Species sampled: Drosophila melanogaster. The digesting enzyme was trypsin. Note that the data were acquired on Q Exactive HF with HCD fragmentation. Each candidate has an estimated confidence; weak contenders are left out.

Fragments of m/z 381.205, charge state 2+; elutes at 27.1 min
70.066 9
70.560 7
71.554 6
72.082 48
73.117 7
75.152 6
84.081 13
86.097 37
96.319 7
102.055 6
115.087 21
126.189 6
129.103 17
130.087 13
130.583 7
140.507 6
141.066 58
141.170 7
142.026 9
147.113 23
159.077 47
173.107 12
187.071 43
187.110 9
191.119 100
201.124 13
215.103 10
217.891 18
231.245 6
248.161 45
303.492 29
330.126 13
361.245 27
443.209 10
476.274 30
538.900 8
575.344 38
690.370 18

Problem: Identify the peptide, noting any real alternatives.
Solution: ADVDLTK (prob. 99%)

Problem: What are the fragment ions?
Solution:
147.11	y1
248.16	y2
361.25	y3
476.27	y4
575.34	y5
690.37	y6
187.07	b2
129.10	y1-H2O
130.09	y1-NH3
159.08	a2
187.11	internal DV-CO
215.10	internal DV
72.08	imm V
84.08	imm K-NH3
86.10	imm L/I

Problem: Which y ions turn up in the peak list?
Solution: y1, y2, y3, y4, y5 and y6.

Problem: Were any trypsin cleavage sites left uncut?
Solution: It has none.

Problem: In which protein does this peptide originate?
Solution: Small ribosomal subunit protein uS13 (RpS18, P41094), residues 48 to 54; it is shared, with other genes numbering 2.